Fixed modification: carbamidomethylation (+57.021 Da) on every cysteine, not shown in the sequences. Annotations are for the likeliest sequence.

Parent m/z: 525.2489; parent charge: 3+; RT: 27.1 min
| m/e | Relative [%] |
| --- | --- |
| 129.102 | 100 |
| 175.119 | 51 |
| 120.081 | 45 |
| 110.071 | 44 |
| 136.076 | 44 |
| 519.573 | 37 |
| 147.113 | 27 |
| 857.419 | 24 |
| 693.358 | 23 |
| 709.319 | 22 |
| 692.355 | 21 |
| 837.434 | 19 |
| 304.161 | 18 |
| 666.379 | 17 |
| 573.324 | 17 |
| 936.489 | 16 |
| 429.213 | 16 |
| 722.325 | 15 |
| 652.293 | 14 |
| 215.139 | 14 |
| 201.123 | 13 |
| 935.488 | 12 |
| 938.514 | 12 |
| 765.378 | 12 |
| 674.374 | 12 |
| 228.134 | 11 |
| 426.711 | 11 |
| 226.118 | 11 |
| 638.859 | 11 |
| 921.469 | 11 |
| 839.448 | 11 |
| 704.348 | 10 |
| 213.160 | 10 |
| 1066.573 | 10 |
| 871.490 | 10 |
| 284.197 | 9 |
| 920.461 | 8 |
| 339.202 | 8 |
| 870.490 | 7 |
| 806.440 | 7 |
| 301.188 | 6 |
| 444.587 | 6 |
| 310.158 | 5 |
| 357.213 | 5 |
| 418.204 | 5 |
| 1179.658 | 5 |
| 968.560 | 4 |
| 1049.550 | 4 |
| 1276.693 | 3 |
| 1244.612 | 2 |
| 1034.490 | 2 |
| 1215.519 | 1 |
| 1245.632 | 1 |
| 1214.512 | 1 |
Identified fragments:
175.119,y1
304.161,y2
418.204,y3
426.711,y6^2
709.319,y10^2
722.325,b5
704.348,y5-NH3
519.573,precursor-NH3^3
120.081,F immonium
136.076,Y immonium
Peptide call: RWSYEMFRNER [99%]
Modified residues: none
Backbone bonds with an ion: 5 of 10
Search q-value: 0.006
From protein: Acetyl-CoA carboxylase 1 (ACACA, Q13085)
Location: 139-149
Species: Homo sapiens
Precursor neutral mass: 1572.725 Da

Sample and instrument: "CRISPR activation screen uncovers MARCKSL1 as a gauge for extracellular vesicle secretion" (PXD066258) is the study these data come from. The origin of the sample is Homo sapiens. TurboID streptavidin pull-down gel bands; reduction, alkylation, in-gel trypsin digestion. Protease used: trypsin. Fragmentation mode: HCD.